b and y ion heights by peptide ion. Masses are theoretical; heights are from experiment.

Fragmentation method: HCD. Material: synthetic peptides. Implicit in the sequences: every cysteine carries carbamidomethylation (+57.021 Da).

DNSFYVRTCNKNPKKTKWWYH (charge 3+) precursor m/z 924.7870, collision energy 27
156.077: 100 "y1"
230.077: 5 "b2"
317.109: 5 "b3"
319.140: 32 "y2"
505.219: 9 "y3"
637.346: 35 "y9++"
691.299: 9 "y4"
693.317: 5 "b11++"
694.367: 12 "y10++"
750.338: 42 "b12++"
758.415: 4 "y11++"
819.394: 11 "y5"
862.912: 10 "b14++"
882.410: 3 "b7"
920.441: 13 "y6"
926.960: 24 "b15++"
977.484: 4 "b16++"
1024.026: 5 "y15++"
1041.531: 13 "b17++"
1048.536: 12 "y7"
1073.560: 4 "y16++"
1134.571: 16 "b18++"
1155.092: 5 "y17++"
1227.610: 26 "b19++"
1228.626: 9 "y18++"
1273.684: 13 "y9"
1309.142: 54 "b20++"
1385.627: 4 "b11"

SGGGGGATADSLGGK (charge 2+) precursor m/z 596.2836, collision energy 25
145.061: 12 "b2"
147.113: 3 "y1"
202.082: 15 "b3"
204.134: 8 "y2"
259.104: 23 "b4"
261.156: 32 "y3"
316.125: 17 "b5"
373.147: 9 "b6"
374.240: 8 "y4"
438.725: 1 "y10++"
444.184: 24 "b7"
461.272: 15 "y5"
467.235: 5 "y11++"
495.746: 10 "y12++"
524.257: 39 "y13++"
545.231: 10 "b8"
552.768: 23 "y14++"
576.299: 25 "y6"
616.269: 5 "b9"
647.336: 43 "y7"
731.295: 5 "b10"
748.384: 100 "y8"
818.328: 3 "b11"
819.421: 35 "y9"
876.442: 42 "y10"
931.412: 3 "b12"
933.464: 37 "y11"
988.433: 2 "b13"
990.485: 15 "y12"
1047.506: 8 "y13"

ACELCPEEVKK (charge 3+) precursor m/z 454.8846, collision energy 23
147.113: 5 "y1"
232.075: 39 "b2"
252.163: 1 "y4++"
275.208: 4 "y2"
361.118: 14 "b3"
365.211: 25 "y6++"
374.276: 4 "y3"
445.226: 25 "y7++"
474.202: 15 "b4"
501.768: 23 "y8++"
503.319: 9 "y4"
566.289: 100 "y9++"
632.361: 4 "y5"
634.232: 6 "b5"
646.305: 55 "y10++"
729.414: 50 "y6"
889.445: 10 "y7"
1002.529: 2 "y8"

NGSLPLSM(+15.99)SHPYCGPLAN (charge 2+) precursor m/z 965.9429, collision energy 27
133.061: 1 "y1"
172.072: 20 "b2"
204.098: 6 "y2"
259.104: 42 "b3"
372.188: 9 "b4"
414.235: 14 "y4"
469.241: 3 "b5"
471.256: 14 "y5"
631.287: 7 "y6"
759.329: 15 "b14++"
780.353: 49 "y14++"
794.350: 3 "y7"
807.856: 4 "b15++"
836.895: 11 "y15++"
864.398: 12 "b16++"
891.403: 34 "y8"
899.916: 11 "b17++"
1028.462: 3 "y9"
1040.483: 9 "b10"
1115.494: 9 "y10"
1262.529: 8 "y11"
1300.599: 6 "b12"
1349.561: 23 "y12"
1460.630: 5 "b13"
1462.645: 7 "y13"
1517.651: 10 "b14"
1559.698: 100 "y14"
1672.782: 4 "y15"

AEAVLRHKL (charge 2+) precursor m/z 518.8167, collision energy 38
132.102: 1 "y1"
201.087: 100 "b2"
260.197: 15 "y2"
272.124: 49 "b3"
333.724: 3 "y5++"
371.193: 6 "b4"
383.258: 7 "y6++"
397.256: 13 "y3"
418.777: 11 "y7++"
453.269: 12 "b8++"
483.298: 6 "y8++"
553.357: 24 "y4"
640.378: 20 "b6"
666.441: 59 "y5"
765.509: 41 "y6"
777.437: 11 "b7"
836.547: 92 "y7"
965.589: 8 "y8"

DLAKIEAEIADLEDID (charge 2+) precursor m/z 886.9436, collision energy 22
134.045: 1 "y1"
229.118: 41 "b2"
247.129: 33 "y2"
300.155: 15 "b3"
362.156: 19 "y3"
428.250: 10 "b4"
435.732: 1 "b8++"
491.198: 22 "y4"
492.274: 11 "b9++"
527.793: 8 "b10++"
541.334: 17 "b5"
585.306: 55 "b11++"
604.282: 15 "y5"
641.848: 50 "b12++"
670.377: 37 "b6"
706.369: 38 "b13++"
719.309: 10 "y6"
741.414: 27 "b7"
763.883: 100 "b14++"
772.888: 2 "y14++"
790.346: 23 "y7"
820.425: 29 "b15++"
870.457: 48 "b8"
903.431: 13 "y8"
983.541: 76 "b9"
1032.473: 5 "y9"
1054.578: 55 "b10"
1103.510: 6 "y10"
1169.605: 59 "b11"
1232.553: 1 "y11"
1282.689: 26 "b12"
1345.637: 2 "y12"
1411.731: 22 "b13"
1473.732: 2 "y13"
1526.758: 51 "b14"

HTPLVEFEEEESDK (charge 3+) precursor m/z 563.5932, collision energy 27
147.113: 21 "y1"
239.114: 53 "b2"
262.140: 21 "y2"
339.184: 17 "b6++"
349.172: 25 "y3"
449.251: 100 "b4"
478.214: 27 "y4"
548.319: 64 "b5"
607.257: 34 "y5"
677.362: 99 "b6"
736.300: 99 "y6"
865.342: 70 "y7"
1012.411: 55 "y8"
1141.453: 22 "y9"

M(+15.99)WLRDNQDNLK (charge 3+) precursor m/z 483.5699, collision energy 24
147.113: 8 "y1"
260.197: 2 "y2"
302.157: 1 "b4++"
309.166: 1 "y5++"
334.122: 7 "b2"
359.671: 1 "b5++"
374.240: 7 "y3"
416.692: 2 "b6++"
447.206: 4 "b3"
480.721: 2 "b7++"
489.267: 9 "y4"
501.752: 19 "y8++"
538.235: 2 "b8++"
558.294: 100 "y9++"
595.256: 3 "b9++"
617.325: 3 "y5"
651.333: 36 "y10++"
718.334: 1 "b5"
731.368: 2 "y6"
832.377: 1 "b6"
846.395: 2 "y7"
1075.463: 1 "b8"
1189.505: 1 "b9"

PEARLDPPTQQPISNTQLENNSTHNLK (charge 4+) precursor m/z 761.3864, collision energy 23
147.113: 2 "y1"
227.103: 3 "b2"
298.140: 2 "b3"
341.680: 15 "b6++"
374.240: 3 "y3"
390.206: 5 "b7++"
438.732: 5 "b8++"
464.236: 2 "y8++"
489.256: 13 "b9++"
511.299: 1 "y4"
553.285: 21 "b10++"
585.299: 1 "y10++"
603.974: 26 "y16+++"
617.315: 53 "b11++"
665.841: 3 "b12++"
682.352: 36 "b6"
689.347: 3 "y18+++"
699.378: 3 "y6"
699.852: 3 "y12++"
722.383: 3 "b13++"
756.874: 30 "y13++"
765.899: 2 "b14++"
779.405: 6 "b7"
787.731: 21 "y21+++"
800.390: 13 "y14++"
856.932: 5 "y15++"
905.458: 100 "y16++"
927.464: 3 "y8"
928.450: 2 "b25+++"
939.481: 2 "y25+++"
969.487: 14 "y17++"
977.505: 8 "b9"
1033.517: 4 "y18++"
1105.564: 6 "b10"
1172.580: 2 "b21++"
1181.093: 4 "y21++"
1233.622: 7 "b11"